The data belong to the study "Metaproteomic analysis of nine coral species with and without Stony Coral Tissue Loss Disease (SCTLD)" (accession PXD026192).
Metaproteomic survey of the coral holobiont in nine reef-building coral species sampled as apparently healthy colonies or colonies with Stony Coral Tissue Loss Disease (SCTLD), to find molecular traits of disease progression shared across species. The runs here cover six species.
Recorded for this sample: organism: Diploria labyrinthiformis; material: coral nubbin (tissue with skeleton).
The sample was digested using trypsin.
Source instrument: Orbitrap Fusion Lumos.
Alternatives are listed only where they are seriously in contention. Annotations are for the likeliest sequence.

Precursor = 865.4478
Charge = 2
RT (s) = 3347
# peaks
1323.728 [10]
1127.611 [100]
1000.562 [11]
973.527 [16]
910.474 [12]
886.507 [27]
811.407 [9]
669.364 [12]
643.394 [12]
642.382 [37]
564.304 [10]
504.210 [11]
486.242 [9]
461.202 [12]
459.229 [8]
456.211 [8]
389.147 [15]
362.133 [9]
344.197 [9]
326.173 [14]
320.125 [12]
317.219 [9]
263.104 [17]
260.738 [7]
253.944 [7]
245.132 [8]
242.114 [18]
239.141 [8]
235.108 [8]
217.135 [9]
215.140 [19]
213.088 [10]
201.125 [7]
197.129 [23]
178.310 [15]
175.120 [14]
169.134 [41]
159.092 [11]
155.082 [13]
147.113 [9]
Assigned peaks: y1 at 147.113, y3 at 317.219, y6 at 642.382, y8 at 886.507, y9 at 973.527, y11 at 1127.611, y11++ at 564.304, y13 at 1323.728, b2 at 263.104, b3 at 320.125, b5 at 504.210, y2-NH3 at 201.125, b4-H2O at 389.147, a2 at 235.108, int PG at 155.082, int PV-CO at 169.134, int PV at 197.129, int GSP at 242.114, int PVE at 326.173, int FPV at 344.197, int PFPVEV at 669.364
Best hit: FDGSPVPGSPFPVEVAK (secure)
Chemical formula: C81H120N18O24; Mass error: +5.1 ppm; Intensity explained: 68%; Bond coverage: 10 of 16; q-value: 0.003; Order taken from the database: F1-D2, P7-G8, P10-F11, P12-E14, V15-A16